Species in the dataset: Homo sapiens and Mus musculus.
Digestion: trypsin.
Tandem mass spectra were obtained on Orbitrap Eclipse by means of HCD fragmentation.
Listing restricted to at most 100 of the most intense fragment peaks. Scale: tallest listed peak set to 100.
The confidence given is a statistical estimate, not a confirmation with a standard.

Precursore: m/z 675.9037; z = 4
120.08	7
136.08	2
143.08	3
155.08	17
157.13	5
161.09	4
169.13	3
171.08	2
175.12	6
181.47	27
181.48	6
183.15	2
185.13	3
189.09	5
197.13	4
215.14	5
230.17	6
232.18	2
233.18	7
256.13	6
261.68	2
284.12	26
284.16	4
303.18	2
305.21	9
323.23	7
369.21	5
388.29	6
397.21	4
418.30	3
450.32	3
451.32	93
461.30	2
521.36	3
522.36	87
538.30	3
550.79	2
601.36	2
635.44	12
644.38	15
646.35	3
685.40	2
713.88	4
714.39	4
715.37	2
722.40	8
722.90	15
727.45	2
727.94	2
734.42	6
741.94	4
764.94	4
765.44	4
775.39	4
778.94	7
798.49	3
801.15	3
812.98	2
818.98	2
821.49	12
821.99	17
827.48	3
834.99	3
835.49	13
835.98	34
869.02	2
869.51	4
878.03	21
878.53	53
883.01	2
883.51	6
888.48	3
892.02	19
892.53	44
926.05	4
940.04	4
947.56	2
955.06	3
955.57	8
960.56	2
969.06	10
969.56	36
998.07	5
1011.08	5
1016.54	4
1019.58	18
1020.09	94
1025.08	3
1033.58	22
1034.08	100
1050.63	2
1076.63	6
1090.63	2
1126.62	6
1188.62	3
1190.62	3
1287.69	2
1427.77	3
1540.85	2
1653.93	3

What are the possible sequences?
STITSREIQTAVRLLLPGELAK[TMTpro]
Match probability: 99%
Close rivals: -

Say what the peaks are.
y1 451.32
y2 522.36
y2++ 261.68
y3 635.44
b2 189.09
b6 646.35
b7 775.39
b8 888.48
b9 1016.54
b11 1188.62
b12 1287.69
b13++ 722.40
b14++ 778.94
b15++ 835.49
b16++ 892.02
b18++ 969.06
b19++ 1033.58
b2-H2O 171.08
b3-H2O 284.16
b13-NH3++ 713.88
b16-NH3++ 883.51
b18-NH3++ 960.56
a2 161.09
internal PGE 284.12
internal LPGE 397.21
intact tag 305.21
b13-NH3++ 13C 714.39